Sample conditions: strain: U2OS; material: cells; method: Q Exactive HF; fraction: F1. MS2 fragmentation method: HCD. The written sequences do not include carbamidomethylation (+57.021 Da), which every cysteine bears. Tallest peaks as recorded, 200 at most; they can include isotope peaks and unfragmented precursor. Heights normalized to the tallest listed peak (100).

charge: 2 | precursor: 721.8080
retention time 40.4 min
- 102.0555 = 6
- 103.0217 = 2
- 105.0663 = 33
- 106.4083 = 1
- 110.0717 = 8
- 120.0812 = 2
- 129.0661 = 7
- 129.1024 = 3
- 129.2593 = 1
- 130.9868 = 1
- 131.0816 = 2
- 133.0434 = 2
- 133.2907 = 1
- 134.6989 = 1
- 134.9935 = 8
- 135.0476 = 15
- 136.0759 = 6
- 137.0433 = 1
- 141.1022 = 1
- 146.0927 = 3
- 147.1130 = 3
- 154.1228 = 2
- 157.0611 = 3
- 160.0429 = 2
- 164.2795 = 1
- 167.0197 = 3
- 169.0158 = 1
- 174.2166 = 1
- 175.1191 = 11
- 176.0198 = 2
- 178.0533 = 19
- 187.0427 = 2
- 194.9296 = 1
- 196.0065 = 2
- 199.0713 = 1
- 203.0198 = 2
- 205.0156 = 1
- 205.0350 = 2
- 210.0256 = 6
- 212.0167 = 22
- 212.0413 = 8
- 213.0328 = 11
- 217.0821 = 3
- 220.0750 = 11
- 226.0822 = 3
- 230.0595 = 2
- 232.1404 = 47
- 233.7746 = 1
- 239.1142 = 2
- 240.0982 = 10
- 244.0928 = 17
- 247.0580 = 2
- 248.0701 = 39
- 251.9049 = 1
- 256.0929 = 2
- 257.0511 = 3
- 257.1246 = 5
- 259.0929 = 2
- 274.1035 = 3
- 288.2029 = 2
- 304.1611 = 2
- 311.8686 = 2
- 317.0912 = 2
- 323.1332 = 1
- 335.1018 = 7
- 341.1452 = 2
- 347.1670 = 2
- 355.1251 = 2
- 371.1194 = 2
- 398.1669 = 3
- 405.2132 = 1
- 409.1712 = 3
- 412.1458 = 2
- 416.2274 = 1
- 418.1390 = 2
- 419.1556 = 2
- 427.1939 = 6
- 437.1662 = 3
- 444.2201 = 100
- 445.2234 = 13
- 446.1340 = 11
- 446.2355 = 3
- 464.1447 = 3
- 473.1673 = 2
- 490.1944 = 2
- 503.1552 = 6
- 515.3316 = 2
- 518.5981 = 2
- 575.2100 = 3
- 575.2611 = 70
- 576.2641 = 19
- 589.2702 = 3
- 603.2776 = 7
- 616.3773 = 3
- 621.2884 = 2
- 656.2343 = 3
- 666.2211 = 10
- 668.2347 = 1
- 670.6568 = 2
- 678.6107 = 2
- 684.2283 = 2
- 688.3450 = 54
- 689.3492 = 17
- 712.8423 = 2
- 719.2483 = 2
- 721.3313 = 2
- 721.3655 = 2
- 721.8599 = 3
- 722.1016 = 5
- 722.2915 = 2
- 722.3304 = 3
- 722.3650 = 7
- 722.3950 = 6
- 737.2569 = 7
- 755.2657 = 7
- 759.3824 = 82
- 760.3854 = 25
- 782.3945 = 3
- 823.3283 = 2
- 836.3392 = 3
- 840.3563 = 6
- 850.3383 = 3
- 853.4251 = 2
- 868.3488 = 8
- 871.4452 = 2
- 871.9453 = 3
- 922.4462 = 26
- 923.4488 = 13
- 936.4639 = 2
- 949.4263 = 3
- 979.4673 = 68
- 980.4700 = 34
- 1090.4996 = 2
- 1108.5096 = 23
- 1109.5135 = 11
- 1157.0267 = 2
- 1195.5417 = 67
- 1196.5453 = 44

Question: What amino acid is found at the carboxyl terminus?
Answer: Arginine, i.e. R.

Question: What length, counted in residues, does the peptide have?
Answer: A total of 13 residues.

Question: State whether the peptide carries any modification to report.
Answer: No modification to report.

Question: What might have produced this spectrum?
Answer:
- SCSEGYALMPDGR (99%)

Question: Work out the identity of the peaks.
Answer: y1 175.12; y2 232.14; y3 347.17; y4 444.22; y5 575.26; y6 688.35; y7 759.38; y8 922.45; y9 979.47; y10 1108.51; y11 1195.54; b2 248.07; b3 335.10; b4 464.14; b6 684.23; b7 755.27; b8 868.35; y4-NH3 427.19; y10-H2O 1090.50; y11-H2O²⁺ 589.27; b2-H2O 230.06; b3-H2O 317.09; b4-H2O 446.13; b5-H2O 503.16; b6-H2O 666.22; b7-H2O 737.26; b8-H2O 850.34; a2 220.08; a6 656.23; a8 840.36; int(SE-H2O) 199.07; int(SE) 217.08; int(SEG-H2O) 256.09; int(SEG) 274.10; int(GYAL) 405.21; int(SEGY) 437.17; imm E 102.06; imm C(cam) 133.04; imm Y 136.08; y4+i 445.22; y5+i 576.26; y6+i 689.35; y7+i 760.39; y8+i 923.45; y9+i 980.47; y10+i 1109.51; y11+i 1196.55

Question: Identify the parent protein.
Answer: Fibrillin-2 (FBN2, P35556), residues 1267 to 1279.

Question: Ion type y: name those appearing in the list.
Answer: y1, y2, y3, y4, y5, y6, y7, y8, y9, y10 and y11.